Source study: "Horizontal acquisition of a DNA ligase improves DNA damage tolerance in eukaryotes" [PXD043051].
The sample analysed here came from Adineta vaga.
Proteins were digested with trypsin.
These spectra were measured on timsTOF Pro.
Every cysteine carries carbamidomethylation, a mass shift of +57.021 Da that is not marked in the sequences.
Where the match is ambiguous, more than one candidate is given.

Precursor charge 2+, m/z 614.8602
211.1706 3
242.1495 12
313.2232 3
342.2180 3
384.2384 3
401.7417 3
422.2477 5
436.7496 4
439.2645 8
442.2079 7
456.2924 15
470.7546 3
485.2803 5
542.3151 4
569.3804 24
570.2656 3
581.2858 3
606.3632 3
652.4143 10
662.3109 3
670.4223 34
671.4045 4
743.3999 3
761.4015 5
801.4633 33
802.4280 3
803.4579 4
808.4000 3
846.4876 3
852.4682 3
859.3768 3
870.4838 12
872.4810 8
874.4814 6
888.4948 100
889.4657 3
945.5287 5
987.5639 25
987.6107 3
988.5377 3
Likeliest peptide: GAIVSMTLPLAR (prob. 0.99)
Modifications: none
Elemental formula: C54H97N15O15S
Mass error: +4.0 ppm
Intensity explained: 71%
Labelled peaks:
242.1495	b3
439.2645	y4-NH3
456.2924	y4
485.2803	y9-H2O²⁺
542.3151	y10-NH3²⁺
569.3804	y5
652.4143	y6-H2O
670.4223	y6
801.4633	y7
852.4682	b9-H2O
888.4948	y8
987.5639	y9